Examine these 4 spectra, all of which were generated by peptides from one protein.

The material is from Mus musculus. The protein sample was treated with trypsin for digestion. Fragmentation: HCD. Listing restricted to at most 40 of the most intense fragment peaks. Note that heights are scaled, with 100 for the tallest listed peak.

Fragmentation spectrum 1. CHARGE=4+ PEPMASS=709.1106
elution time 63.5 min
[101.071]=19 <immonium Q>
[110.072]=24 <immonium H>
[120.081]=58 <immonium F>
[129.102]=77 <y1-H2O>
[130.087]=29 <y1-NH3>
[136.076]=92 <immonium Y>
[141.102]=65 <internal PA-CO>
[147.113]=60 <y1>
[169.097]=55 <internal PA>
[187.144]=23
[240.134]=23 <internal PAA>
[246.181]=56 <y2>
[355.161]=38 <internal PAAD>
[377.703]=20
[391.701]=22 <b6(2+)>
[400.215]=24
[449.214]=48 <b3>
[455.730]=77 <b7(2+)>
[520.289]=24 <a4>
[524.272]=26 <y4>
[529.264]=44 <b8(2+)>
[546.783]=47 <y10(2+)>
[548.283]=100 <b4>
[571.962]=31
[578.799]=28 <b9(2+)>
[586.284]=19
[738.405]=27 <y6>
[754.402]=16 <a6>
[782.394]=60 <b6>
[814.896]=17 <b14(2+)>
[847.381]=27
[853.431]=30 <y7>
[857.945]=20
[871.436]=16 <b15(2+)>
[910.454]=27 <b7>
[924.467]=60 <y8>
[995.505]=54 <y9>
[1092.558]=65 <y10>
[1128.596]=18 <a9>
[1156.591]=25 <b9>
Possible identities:
1. RYEVPHQFVKDGN[+0.9840]GIPAADTLYDVK (confidence 90%)

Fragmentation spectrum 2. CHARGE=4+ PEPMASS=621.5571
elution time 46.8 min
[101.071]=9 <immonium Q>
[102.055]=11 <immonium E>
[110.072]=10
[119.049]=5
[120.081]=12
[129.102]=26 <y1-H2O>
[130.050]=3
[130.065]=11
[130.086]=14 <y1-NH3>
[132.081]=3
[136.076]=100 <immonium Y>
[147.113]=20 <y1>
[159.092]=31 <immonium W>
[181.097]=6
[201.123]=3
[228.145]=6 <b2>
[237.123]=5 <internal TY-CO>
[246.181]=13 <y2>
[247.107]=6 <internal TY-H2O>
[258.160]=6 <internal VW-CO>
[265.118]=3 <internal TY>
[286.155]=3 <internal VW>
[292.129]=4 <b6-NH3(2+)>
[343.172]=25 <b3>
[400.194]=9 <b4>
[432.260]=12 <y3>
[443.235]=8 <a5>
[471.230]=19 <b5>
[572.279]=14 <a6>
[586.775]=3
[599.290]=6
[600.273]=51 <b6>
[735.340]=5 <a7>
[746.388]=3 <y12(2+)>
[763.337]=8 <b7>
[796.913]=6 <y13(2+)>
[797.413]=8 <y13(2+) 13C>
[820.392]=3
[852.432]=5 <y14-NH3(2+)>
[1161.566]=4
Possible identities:
1. RAN[+0.9840]GAEYQTYVRGNEQNVWVK (confidence 99%)

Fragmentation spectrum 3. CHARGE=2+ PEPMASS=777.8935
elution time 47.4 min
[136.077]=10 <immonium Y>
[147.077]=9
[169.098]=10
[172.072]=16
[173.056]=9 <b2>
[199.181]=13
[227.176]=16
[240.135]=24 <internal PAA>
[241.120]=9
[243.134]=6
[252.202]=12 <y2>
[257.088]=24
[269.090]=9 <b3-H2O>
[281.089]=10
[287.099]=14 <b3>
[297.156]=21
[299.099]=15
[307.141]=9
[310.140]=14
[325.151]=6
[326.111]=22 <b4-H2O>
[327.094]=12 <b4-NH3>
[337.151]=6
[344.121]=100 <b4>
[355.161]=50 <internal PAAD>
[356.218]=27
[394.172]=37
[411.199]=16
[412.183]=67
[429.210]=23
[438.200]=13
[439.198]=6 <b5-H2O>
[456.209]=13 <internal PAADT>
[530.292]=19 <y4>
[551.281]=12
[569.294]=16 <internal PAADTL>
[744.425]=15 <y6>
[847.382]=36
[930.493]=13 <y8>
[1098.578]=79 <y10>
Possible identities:
1. DGNGIPAADTLYDVK[+6.0201] (confidence 99%)

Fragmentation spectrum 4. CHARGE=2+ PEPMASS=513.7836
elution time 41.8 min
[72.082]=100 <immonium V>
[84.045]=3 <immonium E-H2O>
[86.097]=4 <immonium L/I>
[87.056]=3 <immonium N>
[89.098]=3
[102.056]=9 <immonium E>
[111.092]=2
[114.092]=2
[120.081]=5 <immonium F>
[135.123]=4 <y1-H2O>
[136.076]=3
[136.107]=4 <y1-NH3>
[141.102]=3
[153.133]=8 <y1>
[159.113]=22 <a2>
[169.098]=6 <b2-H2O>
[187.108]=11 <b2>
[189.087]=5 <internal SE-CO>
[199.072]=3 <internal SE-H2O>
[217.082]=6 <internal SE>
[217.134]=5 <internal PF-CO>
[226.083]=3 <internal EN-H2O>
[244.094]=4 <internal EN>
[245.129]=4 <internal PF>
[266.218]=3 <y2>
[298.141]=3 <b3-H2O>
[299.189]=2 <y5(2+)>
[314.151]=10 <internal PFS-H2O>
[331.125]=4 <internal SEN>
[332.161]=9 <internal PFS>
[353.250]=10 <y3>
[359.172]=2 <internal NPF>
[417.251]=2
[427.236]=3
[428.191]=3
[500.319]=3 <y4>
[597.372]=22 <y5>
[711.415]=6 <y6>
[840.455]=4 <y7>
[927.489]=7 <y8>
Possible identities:
1. VSENPFSIK[+6.0201] (confidence 99%)

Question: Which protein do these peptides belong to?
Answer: Sucrase-isomaltase, intestinal (Sis, F8VQM5).